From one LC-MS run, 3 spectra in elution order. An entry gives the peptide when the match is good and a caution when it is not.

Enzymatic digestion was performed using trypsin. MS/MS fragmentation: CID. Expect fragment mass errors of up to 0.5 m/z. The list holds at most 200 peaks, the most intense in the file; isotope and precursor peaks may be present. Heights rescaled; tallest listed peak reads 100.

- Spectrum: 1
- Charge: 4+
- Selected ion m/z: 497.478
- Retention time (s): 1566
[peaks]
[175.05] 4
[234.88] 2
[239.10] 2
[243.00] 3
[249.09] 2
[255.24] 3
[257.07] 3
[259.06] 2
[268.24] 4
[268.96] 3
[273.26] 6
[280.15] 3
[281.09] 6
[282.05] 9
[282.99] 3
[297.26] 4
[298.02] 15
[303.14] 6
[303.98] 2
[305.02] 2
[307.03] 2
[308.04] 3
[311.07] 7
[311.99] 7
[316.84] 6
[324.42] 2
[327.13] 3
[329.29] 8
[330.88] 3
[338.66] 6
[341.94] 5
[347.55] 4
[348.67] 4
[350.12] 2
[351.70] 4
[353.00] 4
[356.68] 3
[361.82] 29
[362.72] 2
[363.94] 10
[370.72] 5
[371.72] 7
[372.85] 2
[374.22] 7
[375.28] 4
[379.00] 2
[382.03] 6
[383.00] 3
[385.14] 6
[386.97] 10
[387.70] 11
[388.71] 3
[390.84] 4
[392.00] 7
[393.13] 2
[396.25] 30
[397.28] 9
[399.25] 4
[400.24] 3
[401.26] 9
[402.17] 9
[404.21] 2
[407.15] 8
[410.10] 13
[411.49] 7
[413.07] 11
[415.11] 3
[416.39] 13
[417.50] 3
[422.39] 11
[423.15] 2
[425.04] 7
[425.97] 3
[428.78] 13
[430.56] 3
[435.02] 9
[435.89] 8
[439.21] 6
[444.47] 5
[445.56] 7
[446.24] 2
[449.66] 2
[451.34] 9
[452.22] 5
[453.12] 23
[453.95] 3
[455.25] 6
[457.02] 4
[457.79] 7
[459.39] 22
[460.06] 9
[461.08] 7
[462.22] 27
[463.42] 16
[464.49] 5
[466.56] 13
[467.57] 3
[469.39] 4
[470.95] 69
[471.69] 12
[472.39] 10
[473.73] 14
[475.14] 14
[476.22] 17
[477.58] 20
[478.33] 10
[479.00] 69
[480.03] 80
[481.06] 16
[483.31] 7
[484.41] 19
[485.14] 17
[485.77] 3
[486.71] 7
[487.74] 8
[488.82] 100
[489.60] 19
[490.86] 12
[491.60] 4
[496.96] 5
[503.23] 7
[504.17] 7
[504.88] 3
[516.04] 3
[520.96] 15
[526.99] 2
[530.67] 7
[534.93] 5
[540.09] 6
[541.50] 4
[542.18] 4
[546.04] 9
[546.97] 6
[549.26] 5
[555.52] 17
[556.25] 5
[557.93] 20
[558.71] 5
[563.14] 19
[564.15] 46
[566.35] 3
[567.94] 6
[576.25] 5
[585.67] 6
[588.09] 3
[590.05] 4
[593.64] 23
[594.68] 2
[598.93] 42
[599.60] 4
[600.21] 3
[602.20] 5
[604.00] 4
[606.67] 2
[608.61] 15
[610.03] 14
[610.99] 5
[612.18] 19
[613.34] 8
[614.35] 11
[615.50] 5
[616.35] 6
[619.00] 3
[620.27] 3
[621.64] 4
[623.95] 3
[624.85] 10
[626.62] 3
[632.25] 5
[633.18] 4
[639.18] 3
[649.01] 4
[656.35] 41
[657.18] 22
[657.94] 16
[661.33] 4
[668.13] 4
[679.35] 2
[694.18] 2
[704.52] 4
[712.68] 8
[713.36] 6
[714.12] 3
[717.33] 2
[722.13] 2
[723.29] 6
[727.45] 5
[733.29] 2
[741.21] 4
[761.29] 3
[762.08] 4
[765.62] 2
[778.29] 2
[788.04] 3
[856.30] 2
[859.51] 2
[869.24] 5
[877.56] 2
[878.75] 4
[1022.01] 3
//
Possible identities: {"C(cam)HAGHLN(deam)GVYHQGGTYSK": "firm, 98%"}
Formula: C85H123N27O27S | Matched intensity: 14% | Cleavages seen: 6 of 17 | Measured neutral mass: 1985.883 Da
Matched peaks:
  282.05 b5²⁺
  298.02 b2
  396.25 b7²⁺
  520.96 y9²⁺
  563.14 b5
  564.15 y16³⁺
  598.93 y11²⁺
  612.18 y6
  613.34 y6 13C
  656.35 y12²⁺

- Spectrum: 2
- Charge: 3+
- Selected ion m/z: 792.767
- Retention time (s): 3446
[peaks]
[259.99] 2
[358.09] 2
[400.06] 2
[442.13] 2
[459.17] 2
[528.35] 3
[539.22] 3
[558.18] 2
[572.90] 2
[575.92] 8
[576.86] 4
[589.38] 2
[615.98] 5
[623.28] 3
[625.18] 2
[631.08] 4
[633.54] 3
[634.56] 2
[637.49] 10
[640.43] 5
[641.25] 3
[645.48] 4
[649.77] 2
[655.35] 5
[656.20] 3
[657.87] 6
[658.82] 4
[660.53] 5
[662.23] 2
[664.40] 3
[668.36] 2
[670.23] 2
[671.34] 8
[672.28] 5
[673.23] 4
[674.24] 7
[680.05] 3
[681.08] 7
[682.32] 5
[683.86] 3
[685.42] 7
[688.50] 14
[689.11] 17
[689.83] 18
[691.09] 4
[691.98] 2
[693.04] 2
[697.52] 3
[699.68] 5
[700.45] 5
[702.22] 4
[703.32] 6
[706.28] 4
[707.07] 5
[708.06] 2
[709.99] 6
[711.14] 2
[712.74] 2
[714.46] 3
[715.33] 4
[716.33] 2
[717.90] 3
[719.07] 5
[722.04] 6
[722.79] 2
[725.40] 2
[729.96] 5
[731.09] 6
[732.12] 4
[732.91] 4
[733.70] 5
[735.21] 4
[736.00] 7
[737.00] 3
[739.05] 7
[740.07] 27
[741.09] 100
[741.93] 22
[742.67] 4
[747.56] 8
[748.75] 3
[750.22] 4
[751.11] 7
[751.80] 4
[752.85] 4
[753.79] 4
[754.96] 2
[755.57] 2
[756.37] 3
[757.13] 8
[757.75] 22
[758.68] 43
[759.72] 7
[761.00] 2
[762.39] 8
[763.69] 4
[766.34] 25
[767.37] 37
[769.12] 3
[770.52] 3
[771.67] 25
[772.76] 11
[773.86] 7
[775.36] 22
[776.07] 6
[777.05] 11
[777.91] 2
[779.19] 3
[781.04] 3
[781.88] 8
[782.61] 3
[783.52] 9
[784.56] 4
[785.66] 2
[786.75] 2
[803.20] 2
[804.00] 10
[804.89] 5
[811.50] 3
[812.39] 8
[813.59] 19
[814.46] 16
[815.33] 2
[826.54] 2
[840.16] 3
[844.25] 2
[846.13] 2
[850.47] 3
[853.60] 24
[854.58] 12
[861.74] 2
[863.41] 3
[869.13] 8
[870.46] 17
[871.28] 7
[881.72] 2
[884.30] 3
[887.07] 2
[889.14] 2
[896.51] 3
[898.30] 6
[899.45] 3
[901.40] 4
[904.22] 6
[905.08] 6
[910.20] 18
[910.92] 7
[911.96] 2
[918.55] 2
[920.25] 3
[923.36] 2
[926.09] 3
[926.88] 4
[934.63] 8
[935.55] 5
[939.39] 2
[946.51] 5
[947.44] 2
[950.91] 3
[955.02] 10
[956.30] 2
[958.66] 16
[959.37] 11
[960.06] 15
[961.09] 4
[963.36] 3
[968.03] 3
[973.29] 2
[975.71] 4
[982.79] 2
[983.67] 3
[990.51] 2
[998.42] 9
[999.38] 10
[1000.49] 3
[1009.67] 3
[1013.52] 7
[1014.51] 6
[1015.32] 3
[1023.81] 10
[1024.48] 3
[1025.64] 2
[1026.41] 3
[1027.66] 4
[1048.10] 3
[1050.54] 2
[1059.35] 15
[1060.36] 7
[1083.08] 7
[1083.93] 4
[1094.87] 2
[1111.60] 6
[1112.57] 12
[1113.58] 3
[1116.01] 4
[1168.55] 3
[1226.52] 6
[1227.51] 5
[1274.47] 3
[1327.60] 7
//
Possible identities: {"(cam)-RIVITGDADIDHDQVLVQAIK": "fair, 65%"}
Measured neutral mass: 2375.279 Da
Matched peaks:
  640.43 b5
  641.25 b5 13C
  689.83 y12²⁺
  697.52 b6
  740.07 b13²⁺
  770.52 y7
  804.00 b14²⁺
  812.39 b7
  853.60 b15²⁺
  910.20 b16²⁺
  959.37 b17²⁺
  998.42 b9
  1023.81 b18²⁺
  1059.35 b19²⁺
  1111.60 b10

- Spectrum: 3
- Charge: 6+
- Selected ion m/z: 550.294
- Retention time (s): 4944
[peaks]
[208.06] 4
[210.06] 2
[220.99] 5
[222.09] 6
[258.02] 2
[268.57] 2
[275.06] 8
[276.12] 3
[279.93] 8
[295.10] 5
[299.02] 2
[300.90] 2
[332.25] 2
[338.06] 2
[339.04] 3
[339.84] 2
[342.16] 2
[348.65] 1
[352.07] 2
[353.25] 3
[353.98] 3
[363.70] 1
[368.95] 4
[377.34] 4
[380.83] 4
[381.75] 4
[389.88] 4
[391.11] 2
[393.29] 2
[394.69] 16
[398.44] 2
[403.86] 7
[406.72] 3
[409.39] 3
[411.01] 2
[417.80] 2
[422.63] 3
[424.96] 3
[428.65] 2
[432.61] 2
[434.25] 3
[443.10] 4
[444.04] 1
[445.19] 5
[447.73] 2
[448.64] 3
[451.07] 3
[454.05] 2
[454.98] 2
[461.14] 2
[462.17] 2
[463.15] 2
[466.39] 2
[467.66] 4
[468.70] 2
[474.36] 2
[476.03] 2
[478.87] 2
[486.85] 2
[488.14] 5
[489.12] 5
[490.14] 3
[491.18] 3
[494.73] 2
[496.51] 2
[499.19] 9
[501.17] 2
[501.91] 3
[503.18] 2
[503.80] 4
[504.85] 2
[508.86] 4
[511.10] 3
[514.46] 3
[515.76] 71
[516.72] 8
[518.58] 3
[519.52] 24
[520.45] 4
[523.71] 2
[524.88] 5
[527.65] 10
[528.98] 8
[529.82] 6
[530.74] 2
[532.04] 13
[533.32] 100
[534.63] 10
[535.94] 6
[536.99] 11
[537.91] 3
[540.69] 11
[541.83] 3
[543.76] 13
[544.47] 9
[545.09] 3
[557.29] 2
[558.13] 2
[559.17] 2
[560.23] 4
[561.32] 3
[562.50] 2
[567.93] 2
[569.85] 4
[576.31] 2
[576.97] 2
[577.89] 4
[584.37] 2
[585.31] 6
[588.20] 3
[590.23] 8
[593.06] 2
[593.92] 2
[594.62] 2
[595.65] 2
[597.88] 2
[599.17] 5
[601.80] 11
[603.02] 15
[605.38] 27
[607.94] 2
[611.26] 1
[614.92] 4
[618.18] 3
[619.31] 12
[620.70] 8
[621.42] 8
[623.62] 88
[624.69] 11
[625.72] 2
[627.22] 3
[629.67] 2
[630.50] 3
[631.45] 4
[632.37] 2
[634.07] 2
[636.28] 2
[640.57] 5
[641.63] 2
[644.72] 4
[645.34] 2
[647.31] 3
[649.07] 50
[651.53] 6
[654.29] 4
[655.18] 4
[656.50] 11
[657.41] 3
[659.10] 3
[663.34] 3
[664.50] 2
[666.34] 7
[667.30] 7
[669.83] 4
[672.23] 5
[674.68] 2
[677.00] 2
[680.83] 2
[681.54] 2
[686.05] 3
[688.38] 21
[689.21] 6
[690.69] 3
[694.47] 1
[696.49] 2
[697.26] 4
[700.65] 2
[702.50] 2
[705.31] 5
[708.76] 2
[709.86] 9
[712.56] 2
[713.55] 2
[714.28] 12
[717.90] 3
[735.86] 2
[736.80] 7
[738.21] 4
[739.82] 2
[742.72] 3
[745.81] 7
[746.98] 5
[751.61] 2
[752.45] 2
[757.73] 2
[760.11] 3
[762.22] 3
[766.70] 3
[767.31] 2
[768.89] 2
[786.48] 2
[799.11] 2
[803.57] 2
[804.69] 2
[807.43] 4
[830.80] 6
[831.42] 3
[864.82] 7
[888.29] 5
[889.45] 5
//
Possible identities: {"HHPADFTPAVHASLDKFLASVSTVLTSKYR picked at isotope +1": "tentative, 45%", "HHPADFTPAVHASLDKFIASVSTVLTSKYR picked at isotope +1": "tentative, 45%"}
Measured neutral mass: 3295.720 Da (M+1 peak)
Matched peaks (first sequence):
  279.93 b5²⁺
  533.32 b15³⁺
  656.50 y12²⁺ or b18-H2O³⁺
  705.31 b6